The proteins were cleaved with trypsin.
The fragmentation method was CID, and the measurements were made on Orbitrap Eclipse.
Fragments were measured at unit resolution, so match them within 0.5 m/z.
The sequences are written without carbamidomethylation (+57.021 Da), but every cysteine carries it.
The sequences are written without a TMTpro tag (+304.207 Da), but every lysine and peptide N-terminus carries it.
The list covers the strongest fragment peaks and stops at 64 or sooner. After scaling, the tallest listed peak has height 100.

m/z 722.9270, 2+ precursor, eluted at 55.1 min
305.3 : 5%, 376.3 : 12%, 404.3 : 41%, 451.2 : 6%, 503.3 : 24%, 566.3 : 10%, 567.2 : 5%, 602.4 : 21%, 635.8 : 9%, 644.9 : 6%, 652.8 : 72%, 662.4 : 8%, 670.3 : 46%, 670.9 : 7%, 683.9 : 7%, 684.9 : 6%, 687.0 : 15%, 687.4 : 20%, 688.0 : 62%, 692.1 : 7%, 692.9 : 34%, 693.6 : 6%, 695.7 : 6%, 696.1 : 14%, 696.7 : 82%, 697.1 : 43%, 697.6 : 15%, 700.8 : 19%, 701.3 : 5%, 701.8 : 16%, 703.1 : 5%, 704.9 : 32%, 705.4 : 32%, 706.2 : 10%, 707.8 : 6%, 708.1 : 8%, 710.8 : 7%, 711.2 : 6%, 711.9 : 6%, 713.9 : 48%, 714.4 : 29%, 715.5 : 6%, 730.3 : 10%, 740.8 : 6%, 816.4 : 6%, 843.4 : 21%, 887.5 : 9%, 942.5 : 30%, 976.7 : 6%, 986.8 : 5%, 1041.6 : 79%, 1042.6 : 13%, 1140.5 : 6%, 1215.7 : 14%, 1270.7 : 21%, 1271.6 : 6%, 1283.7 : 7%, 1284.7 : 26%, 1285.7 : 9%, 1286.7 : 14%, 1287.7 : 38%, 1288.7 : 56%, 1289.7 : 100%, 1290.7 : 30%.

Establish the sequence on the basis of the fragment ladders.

The precursor at m/z 722.9270, charge 2+, has a neutral mass of 1443.839 Da.

y series | from C-terminus | start H2O + H+ (19.018):
y 730.3: +711.3 = a gap that this step does not resolve
y 843.4: +113.1 = L/I
y 942.5: +99.1 = V
y 1041.6: +99.1 = V
Subtracting the last y ion from MH+: 403.2 = V with the terminal +304.21

b ladder as read from the N-terminus, with a proton (1.007) as the base:
b1 404.3: +403.3 = V with the terminal +304.21
b2 503.3: +99.0 = V
b3 602.4: +99.1 = V
b4 715.5: +113.1 = L/I
b5 816.4: +100.9 = T
b 1270.7: +454.3 = a gap that this step does not resolve
Gap between the last b ion and the whole peptide (MH+, less water): 156.1 = R

Combined: VVVLT[gap 454.3]R. These steps give only the mass of each gap. Each L may be isoleucine.

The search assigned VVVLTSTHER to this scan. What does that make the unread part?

Gap 454.3 -> STHE (454.181)
Peptide mass: 1443.837 Da (calculated).

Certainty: 99%
Matched peaks: y6 = 730.3, y7 = 843.4, y8 = 942.5, y9 = 1041.6, b1 = 404.3, b2 = 503.3, b3 = 602.4, b4 = 715.5, b5 = 816.4, b9 = 1270.7, b9++ = 635.8, a1 = 376.3, a4 = 687.4, a7 = 976.7, prec-H2O++ = 713.9, y9 isotope = 1042.6, b9 isotope = 1271.6